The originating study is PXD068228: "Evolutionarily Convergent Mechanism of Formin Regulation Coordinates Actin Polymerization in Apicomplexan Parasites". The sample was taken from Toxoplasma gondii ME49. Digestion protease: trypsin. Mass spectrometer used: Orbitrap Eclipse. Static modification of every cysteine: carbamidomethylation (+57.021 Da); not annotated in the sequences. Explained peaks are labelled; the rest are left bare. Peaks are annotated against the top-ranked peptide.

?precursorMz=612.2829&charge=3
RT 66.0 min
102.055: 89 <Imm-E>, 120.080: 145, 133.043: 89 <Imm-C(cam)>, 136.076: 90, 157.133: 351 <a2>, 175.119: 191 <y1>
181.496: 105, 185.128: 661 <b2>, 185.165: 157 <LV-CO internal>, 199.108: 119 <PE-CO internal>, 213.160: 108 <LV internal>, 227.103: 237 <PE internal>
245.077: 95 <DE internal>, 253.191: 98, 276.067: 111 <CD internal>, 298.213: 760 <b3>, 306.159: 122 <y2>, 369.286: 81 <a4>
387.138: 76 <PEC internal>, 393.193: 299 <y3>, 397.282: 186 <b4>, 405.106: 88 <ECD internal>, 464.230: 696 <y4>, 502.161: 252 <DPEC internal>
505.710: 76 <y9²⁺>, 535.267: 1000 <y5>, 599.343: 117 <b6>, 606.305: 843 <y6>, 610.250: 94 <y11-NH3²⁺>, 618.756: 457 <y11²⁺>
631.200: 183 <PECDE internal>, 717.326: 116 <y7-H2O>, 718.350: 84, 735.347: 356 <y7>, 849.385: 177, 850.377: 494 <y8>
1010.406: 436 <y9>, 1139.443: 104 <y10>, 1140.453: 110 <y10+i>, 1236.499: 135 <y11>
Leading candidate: ALLVSDPECDEAAASMR, probability 0.99
Modifications: only the fixed ones
Calculated monoisotopic mass: 1833.8237 Da
Backbone bonds with an ion: 14 of 16
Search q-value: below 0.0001
Protein: Rhoptry metalloprotease toxolysin TLN1 (TLN1, S8G9G0)
Taxon: Toxoplasma gondii
Order not fixed by the main ion series: A1-L2, S5-D6